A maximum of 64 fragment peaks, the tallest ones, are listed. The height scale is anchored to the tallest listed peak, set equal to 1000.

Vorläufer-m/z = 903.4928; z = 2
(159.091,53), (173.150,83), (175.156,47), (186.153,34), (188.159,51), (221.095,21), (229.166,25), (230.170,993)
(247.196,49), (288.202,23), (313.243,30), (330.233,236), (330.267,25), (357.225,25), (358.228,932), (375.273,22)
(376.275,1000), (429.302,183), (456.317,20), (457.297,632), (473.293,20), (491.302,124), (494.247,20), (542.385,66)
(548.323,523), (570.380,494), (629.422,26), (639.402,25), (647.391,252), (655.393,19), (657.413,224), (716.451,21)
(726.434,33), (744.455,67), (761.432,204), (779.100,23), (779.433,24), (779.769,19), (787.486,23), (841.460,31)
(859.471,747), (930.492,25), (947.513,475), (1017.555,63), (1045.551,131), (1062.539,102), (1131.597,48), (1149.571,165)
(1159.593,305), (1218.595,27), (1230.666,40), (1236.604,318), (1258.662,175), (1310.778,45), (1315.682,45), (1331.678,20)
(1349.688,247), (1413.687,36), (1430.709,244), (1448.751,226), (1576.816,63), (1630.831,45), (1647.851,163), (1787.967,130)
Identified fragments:
y1: 376.28
intact tag: 230.17
b1: 358.23
b6: 859.47
b2: 457.30
y3: 548.32
b3: 570.38
y6: 947.51
y9: 1236.60
b8: 1159.59
y4: 647.39
y10: 1349.69
b11: 1430.71
a1: 330.23
y11: 1448.75
b4: 657.41
y5: 761.43
a2: 429.30
b9: 1258.66
y8: 1149.57
b7: 1045.55
y2: 491.30
y7: 1062.54
a3: 542.39
a7: 1017.56
Imm-W: 159.09
a8: 1131.60
b10: 1315.68
a9: 1230.67
b11-NH3: 1413.69
b5-H2O: 726.43
b6-H2O: 841.46
y9-H2O: 1218.60
b4-H2O: 639.40
y6-NH3: 930.49
y10-H2O: 1331.68
y2-H2O: 473.29
Rank 1: [+229.1629]-QVLSSDWNVGDK[+229.1629]
Confidence in the match: 99%
Runners-up: -
Mods: a TMT 6/10/11-plex tag on the N-terminus and a TMT 6/10/11-plex tag on K12
Elemental formula: C74[13C]8H130N18[15N]2O25
Precursor mass error: -0.8 ppm
Matched intensity: 89%
Precursor neutral mass: 1804.971 Da
Stretches of unproven order: none

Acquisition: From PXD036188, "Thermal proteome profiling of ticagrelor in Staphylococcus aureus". Material from Staphylococcus aureus was analysed. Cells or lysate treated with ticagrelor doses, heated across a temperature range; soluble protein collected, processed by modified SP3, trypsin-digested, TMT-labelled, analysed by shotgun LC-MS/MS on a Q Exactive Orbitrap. Sample details: tmt mix: ticagrelor doses and temperatures (2D thermal proteome profiling). Digestion: trypsin. The spectra were recorded on Q Exactive.